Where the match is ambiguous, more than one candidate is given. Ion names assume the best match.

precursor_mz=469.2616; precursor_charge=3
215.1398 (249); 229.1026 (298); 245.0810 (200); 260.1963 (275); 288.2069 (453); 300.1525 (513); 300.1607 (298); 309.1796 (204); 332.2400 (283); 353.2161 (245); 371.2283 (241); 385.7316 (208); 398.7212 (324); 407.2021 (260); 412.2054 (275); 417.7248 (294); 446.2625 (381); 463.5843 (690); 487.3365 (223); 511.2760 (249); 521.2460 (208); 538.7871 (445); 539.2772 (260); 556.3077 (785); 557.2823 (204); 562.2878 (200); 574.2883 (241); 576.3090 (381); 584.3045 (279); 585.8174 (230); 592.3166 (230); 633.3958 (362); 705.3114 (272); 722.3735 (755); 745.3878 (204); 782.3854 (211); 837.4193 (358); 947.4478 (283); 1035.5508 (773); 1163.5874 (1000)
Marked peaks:
ion	m/z
y4	446.26
y6 +FE	722.37
y10	1035.55
b3 +KLE	371.23
b6 +GGA	556.31
y11-NH3++	574.29
b3-H2O	353.22
b6-NH3	539.28
b11-H2O++	585.82
prec-NH3+++	463.58
Hits:
1. KLEGGAKFEDLAK 0.90
Modified residues: none
Elemental formula: C63H104N16O20
Calculated mass: 1404.7613 Da
Share of listed intensity explained: 33%
Backbone bonds with an ion: 4 of 12
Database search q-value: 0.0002
Source protein: Parvulin-like PPIase (BruAb1_1919, Q57AV6)
Position in protein: 191-203
Stretches of unproven order: K1-E3, G4-A6, F8-E9, D10-K13

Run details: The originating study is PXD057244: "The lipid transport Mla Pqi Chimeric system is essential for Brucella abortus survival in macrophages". Species sampled: Brucella abortus. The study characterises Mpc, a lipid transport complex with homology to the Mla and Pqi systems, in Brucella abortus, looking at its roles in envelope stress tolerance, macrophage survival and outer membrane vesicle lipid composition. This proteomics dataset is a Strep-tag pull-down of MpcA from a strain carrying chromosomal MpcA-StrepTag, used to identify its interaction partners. Recorded for this sample: material: cell lysate; extract: Strep-tag affinity pull-down of MpcA (MagStrep XT beads). Enzymatic digestion was performed using trypsin. Instrument for these spectra: timsTOF Pro.